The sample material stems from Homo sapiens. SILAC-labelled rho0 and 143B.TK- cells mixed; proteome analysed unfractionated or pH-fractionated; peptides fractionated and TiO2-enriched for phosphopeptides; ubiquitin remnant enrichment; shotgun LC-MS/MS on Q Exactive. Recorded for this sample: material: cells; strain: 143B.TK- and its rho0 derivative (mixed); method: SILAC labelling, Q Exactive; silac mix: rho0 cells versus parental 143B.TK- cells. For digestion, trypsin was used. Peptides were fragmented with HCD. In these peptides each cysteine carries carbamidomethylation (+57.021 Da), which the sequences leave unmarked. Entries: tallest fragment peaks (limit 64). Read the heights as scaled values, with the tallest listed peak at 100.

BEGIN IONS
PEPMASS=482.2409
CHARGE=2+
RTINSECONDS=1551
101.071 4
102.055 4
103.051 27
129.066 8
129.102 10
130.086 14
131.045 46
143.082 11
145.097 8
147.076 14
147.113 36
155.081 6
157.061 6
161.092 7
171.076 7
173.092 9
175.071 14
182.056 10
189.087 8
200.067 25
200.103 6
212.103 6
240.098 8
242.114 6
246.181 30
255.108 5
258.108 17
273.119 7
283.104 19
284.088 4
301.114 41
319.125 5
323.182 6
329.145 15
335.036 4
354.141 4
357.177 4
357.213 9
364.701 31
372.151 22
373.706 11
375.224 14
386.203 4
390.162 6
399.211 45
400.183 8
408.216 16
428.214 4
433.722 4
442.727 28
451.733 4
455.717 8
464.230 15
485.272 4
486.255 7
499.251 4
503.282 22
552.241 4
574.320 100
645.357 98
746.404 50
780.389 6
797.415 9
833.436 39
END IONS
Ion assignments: 147.113 (y1+), 246.181 (y2+), 375.224 (y3+), 503.282 (y4+), 574.320 (y5+), 645.357 (y6+), 323.182 (y6++), 746.404 (y7+), 373.706 (y7++), 833.436 (y8+), 131.045 (b1+), 319.125 (b3+), 390.162 (b4+), 129.102 (y1-H2O+), 130.086 (y1-NH3+), 357.213 (y3-H2O+), 485.272 (y4-H2O+), 486.255 (y4-NH3+), 364.701 (y7-H2O++), 408.216 (y8-H2O++), 200.067 (b2-H2O+), 301.114 (b3-H2O+), 372.151 (b4-H2O+), 103.051 (a1+), 143.082 (int. AA), 145.097 (int. TA-CO), 155.081 (int. TA-H2O), 161.092 (int. ST-CO), 171.076 (int. ST-H2O), 173.092 (int. TA), 189.087 (int. ST), 200.103 (int. AQ), 240.098 (int. QE-H2O), 258.108 (int. QE), 329.145 (int. AQE), 357.177 (int. QEV), 400.183 (int. AAQE), 428.214 (int. AQEV), 101.071 (immonium Q), 102.055 (immonium E)
ID: (carb)-SSTAAQEVK
How sure: confident
Next best: none in contention
Elemental formula: C38H66N12O17
Precursor mass error: +0.4 ppm
Explained intensity: 77%
Backbone bonds with an ion: 8 of 8
From protein: Protein RCC2 (RCC2, Q9P258)
Protein's organism: Homo sapiens
Residues the ladder does not order: none